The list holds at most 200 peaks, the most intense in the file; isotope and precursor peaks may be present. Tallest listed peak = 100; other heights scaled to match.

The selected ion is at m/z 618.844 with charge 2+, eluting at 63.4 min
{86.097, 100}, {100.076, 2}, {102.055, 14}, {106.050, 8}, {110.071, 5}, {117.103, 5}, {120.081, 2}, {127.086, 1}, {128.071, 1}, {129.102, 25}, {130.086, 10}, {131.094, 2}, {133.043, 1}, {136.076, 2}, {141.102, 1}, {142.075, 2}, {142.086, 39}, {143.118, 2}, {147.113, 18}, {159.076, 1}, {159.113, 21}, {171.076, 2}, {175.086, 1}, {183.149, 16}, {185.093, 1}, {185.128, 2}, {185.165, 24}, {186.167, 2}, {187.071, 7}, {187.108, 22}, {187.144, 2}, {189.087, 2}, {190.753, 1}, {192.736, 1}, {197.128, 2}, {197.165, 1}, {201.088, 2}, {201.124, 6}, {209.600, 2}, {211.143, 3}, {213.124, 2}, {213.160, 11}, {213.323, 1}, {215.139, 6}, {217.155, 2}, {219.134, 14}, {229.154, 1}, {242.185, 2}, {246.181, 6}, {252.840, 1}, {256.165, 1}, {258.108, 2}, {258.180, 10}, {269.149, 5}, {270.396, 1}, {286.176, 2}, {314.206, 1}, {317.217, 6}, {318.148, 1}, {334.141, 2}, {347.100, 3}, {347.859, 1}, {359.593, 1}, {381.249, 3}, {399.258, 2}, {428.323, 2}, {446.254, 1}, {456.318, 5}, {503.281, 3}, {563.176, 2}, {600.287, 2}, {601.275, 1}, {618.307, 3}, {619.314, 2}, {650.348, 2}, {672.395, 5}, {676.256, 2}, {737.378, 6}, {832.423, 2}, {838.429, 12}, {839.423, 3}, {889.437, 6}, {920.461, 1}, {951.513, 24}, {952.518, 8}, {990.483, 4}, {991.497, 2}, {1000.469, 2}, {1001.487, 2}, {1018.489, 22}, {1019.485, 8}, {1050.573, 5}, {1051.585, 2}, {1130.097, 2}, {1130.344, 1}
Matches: {"K(+58.01)VLTSFGEAVK": "moderate"}
Precursor neutral mass: 1235.673 Da
Peak labels: y1 = 147.113; y2 = 246.181; y3 = 317.217; y4 = 446.254; y5 = 503.281; y6 = 650.348; y7 = 737.378; y8 = 838.429; y9 = 951.513; y10 = 1050.573; b2 = 286.176; b3 = 399.258; b8 = 920.461; y1-H2O = 129.102; y1-NH3 = 130.086; y2-NH3 = 229.154; b2-NH3 = 269.149; b3-H2O = 381.249; a1 = 159.113; a2 = 258.180; int GE-CO = 159.076; int TS-H2O = 171.076; int VL-CO = 185.165; int GE = 187.071; int LT-CO = 187.144; int TS = 189.087; int LT-H2O = 197.128; int EA = 201.088; int VL = 213.160; int LT = 215.139; int GEA = 258.108; int VLT = 314.206; int FGE = 334.141; immonium L/I = 86.097; immonium E = 102.055; immonium F = 120.081; int VL-CO isotope = 186.167; y9 isotope = 952.518; y10 isotope = 1051.585

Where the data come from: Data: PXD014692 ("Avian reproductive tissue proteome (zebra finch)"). Sample: Taeniopygia guttata. Gonads dounced in RIPA buffer, 150 µg protein run on NuPAGE gel, 4 molecular-weight fractions per sample, in-gel trypsin digestion, StageTip desalting; EASY-nLC 1200 C18 215-min gradient, Q Exactive HF Top20 DDA, MaxQuant LFQ. The digest was prepared with trypsin. Acquired with HCD fragmentation.